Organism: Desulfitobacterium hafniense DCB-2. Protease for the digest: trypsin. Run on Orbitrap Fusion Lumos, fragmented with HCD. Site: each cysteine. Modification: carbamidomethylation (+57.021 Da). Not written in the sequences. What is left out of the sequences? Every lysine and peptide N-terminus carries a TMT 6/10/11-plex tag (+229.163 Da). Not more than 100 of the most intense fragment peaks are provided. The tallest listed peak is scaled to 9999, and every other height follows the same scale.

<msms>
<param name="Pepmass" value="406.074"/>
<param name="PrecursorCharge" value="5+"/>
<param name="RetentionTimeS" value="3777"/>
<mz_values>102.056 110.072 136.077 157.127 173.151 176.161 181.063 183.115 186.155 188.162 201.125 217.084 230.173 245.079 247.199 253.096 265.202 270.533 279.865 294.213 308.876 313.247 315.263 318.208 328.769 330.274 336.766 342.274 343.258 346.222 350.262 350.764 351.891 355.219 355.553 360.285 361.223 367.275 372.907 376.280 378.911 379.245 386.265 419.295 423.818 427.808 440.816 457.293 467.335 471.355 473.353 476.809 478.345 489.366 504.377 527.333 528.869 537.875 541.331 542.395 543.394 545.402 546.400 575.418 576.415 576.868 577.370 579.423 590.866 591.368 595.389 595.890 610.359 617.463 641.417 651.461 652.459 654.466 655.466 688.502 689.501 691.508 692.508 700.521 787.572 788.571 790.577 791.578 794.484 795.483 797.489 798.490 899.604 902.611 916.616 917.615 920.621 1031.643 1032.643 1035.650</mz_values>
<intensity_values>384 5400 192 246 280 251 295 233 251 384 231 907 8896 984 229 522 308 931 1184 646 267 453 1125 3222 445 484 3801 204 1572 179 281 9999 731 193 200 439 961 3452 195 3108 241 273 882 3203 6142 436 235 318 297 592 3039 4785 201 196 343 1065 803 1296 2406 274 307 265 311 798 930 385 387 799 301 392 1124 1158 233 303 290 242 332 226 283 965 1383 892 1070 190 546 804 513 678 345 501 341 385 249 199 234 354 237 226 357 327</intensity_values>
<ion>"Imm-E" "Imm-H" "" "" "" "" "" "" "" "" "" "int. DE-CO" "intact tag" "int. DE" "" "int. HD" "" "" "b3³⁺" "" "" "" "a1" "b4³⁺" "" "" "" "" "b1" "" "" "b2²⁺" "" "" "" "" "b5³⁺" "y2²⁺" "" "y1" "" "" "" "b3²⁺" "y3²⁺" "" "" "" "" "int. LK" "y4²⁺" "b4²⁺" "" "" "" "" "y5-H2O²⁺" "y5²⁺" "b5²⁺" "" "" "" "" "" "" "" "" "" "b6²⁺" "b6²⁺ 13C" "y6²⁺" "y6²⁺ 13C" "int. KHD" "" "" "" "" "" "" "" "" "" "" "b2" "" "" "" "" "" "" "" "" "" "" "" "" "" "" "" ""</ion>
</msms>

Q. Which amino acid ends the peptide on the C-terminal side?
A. It is lysine (K).

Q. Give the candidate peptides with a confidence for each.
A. IKHDEVLKK (prob. 99%)

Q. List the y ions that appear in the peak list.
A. y1, y2, y3, y4, y5 and y6.

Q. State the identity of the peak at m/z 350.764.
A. Assignment for m/z 350.764: b2²⁺, i.e. the first 2 residues (IK), charge 2+.

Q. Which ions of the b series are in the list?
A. b1, b2, b3, b4, b5 and b6.